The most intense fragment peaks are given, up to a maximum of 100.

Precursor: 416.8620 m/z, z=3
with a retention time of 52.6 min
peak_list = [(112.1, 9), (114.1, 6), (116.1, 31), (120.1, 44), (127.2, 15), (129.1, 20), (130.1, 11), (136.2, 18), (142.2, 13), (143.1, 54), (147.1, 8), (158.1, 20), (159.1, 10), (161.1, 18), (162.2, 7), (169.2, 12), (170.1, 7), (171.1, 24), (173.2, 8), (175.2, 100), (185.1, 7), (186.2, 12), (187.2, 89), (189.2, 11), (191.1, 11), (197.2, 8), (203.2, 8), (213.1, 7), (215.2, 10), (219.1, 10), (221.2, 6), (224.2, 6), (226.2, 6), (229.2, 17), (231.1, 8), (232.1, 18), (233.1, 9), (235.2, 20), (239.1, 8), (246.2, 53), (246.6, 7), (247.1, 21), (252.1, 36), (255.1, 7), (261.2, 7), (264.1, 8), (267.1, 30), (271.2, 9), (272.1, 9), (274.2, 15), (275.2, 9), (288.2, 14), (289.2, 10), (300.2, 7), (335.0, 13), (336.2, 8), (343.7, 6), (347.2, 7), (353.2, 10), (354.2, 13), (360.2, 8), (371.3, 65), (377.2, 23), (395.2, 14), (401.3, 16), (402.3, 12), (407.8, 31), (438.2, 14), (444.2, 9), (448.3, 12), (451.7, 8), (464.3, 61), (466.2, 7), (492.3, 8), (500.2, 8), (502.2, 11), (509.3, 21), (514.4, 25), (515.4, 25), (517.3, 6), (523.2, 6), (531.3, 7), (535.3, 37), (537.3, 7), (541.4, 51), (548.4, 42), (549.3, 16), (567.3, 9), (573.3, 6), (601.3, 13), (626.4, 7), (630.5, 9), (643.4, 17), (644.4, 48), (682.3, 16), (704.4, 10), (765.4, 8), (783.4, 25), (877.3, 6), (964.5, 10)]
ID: DVNHTFASMAR (very high)
PTMs: none
Molecular formula: C52H81N17O17S
Mass error: -6.0 ppm
Bond coverage: 8 of 10
Taxon: Prymnesium parvum
Assignments: 120.1 imm. F; 158.1 y1-NH3; 175.2 y1; 187.2 a2; 189.2 y3++; 197.2 b2-H2O; 215.2 b2; 229.2 y2-NH3; 246.2 y2; 360.2 y3-NH3; 377.2 y3; 438.2 a4; 448.3 b4-H2O; 464.3 y4; 466.2 b4; 502.2 b9++; 517.3 y5-H2O; 535.3 y5; 567.3 b5 or y10++; 682.3 y6; 765.4 y7-H2O; 783.4 y7

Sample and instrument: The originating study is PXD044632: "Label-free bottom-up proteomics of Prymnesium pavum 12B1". Sample source (organism): Prymnesium parvum. Recorded for this sample: strain: 12B1; material: lyophilized cell pellet; extract: tryptic peptides (urea/SDS lysate). Proteolytic enzyme: trypsin. Instrument = Orbitrap Fusion; fragmentation = HCD. Low-resolution MS/MS; allow 0.5 m/z on fragment masses.